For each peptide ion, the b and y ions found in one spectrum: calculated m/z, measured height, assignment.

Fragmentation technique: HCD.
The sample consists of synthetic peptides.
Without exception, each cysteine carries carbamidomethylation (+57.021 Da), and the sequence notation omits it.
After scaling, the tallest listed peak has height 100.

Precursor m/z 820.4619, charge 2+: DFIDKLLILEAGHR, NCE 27
175.119 / 24 [y1]
263.103 / 46 [b2]
369.199 / 16 [y3]
376.187 / 23 [b3]
440.236 / 44 [y4]
491.214 / 22 [b4]
569.279 / 33 [y5]
575.359 / 36 [y10(2+)]
619.309 / 11 [b5]
632.872 / 22 [y11(2+)]
682.363 / 88 [y6]
689.414 / 18 [y12(2+)]
732.393 / 55 [b6]
733.406 / 26 [b13(2+)]
762.948 / 30 [y13(2+)]
795.447 / 100 [y7]
845.477 / 43 [b7]
908.531 / 94 [y8]
958.561 / 32 [b8]
1021.615 / 77 [y9]
1264.737 / 26 [y11]

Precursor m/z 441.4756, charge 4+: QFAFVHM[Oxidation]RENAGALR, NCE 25
175.119 / 3 [y1]
276.134 / 1 [b2]
288.203 / 4 [y2]
359.240 / 5 [y3]
390.865 / 23 [y10(3+)]
416.262 / 11 [y4]
423.888 / 27 [y11(3+)]
443.746 / 5 [y8(2+)]
472.910 / 60 [y12(3+)]
487.299 / 3 [y5]
496.589 / 100 [y13(3+)]
517.255 / 22 [b8(2+)]
517.264 / 22 [y9(2+)]
545.612 / 14 [y14(3+)]
585.793 / 35 [y10(2+)]
601.342 / 1 [y6]
635.328 / 10 [y11(2+)]
708.862 / 5 [y12(2+)]
744.380 / 1 [y13(2+)]

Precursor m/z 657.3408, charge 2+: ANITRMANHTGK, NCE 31
147.113 / 23 [y1]
186.087 / 35 [b2]
204.134 / 48 [y2]
305.182 / 100 [y3]
442.241 / 21 [y4]
505.253 / 73 [b9(2+)]
555.777 / 93 [b10(2+)]
556.284 / 29 [y5]
584.288 / 62 [b11(2+)]
621.822 / 17 [y11(2+)]
627.321 / 22 [y6]
758.398 / 24 [b7]
872.441 / 99 [b8]
1009.500 / 78 [b9]
1015.510 / 15 [y9]
1110.547 / 15 [b10]

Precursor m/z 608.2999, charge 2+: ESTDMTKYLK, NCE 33
147.113 / 100 [y1]
217.082 / 38 [b2]
260.197 / 40 [y2]
318.130 / 2 [b3]
392.225 / 19 [y6(2+)]
423.260 / 56 [y3]
433.157 / 9 [b4]
449.739 / 20 [y7(2+)]
500.263 / 45 [y8(2+)]
543.779 / 37 [y9(2+)]
551.355 / 38 [y4]
564.197 / 3 [b5]
652.403 / 88 [y5]
665.245 / 4 [b6]
783.443 / 72 [y6]
793.340 / 4 [b7]
898.470 / 79 [y7]
956.403 / 15 [b8]
999.518 / 51 [y8]
1069.487 / 7 [b9]
1086.550 / 15 [y9]

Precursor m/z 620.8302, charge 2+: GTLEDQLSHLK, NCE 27
147.113 / 19 [y1]
159.076 / 17 [b2]
260.197 / 19 [y2]
272.160 / 8 [b3]
363.219 / 1 [y6(2+)]
397.256 / 21 [y3]
401.203 / 13 [b4]
420.732 / 5 [y7(2+)]
484.288 / 51 [y4]
485.254 / 20 [y8(2+)]
491.235 / 1 [b9(2+)]
516.230 / 8 [b5]
541.796 / 100 [y9(2+)]
592.320 / 20 [y10(2+)]
597.372 / 29 [y5]
644.289 / 5 [b6]
725.430 / 26 [y6]
757.373 / 6 [b7]
840.457 / 84 [y7]
844.405 / 3 [b8]
969.500 / 80 [y8]
981.464 / 7 [b9]
1082.584 / 25 [y9]
1094.548 / 12 [b10]

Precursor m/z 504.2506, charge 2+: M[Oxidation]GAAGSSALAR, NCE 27
175.119 / 3 [y1]
205.064 / 48 [b2]
246.156 / 5 [y2]
276.101 / 60 [b3]
347.138 / 18 [b4]
359.240 / 4 [y3]
366.704 / 1 [y8(2+)]
402.222 / 1 [y9(2+)]
404.160 / 3 [b5]
430.277 / 6 [y4]
491.192 / 1 [b6]
517.309 / 12 [y5]
604.341 / 17 [y6]
649.261 / 1 [b8]
661.363 / 74 [y7]
732.400 / 100 [y8]
762.345 / 1 [b9]
803.437 / 20 [y9]
860.458 / 16 [y10]

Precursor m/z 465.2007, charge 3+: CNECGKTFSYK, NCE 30
147.113 / 79 [y1]
199.108 / 2 [y3(2+)]
272.642 / 4 [y4(2+)]
275.081 / 25 [b2]
310.176 / 44 [y2]
323.166 / 3 [y5(2+)]
387.213 / 3 [y6(2+)]
397.208 / 65 [y3]
404.123 / 27 [b3]
415.724 / 30 [y7(2+)]
425.663 / 2 [b7(2+)]
495.739 / 71 [y8(2+)]
544.277 / 54 [y4]
560.261 / 50 [y9(2+)]
564.154 / 4 [b4]
617.282 / 70 [y10(2+)]
621.176 / 3 [b5]
645.324 / 100 [y5]
773.419 / 9 [y6]
830.441 / 26 [y7]
990.471 / 20 [y8]

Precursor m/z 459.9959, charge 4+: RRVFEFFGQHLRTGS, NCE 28
106.050 / 11 [y1]
157.108 / 2 [b2(2+)]
335.685 / 45 [y6(2+)]
344.698 / 10 [b5(2+)]
418.232 / 19 [b6(2+)]
420.220 / 25 [y4]
428.225 / 5 [y8(2+)]
435.560 / 14 [b10(3+)]
473.254 / 4 [b11(3+)]
491.767 / 18 [b7(2+)]
501.759 / 12 [y9(2+)]
520.277 / 43 [b8(2+)]
525.288 / 5 [b12(3+)]
533.304 / 74 [y5]
575.294 / 11 [y10(2+)]
577.978 / 10 [b14(3+)]
584.307 / 100 [b9(2+)]
639.815 / 7 [y11(2+)]
652.836 / 10 [b10(2+)]
670.363 / 32 [y6]
798.422 / 2 [y7]
855.443 / 3 [y8]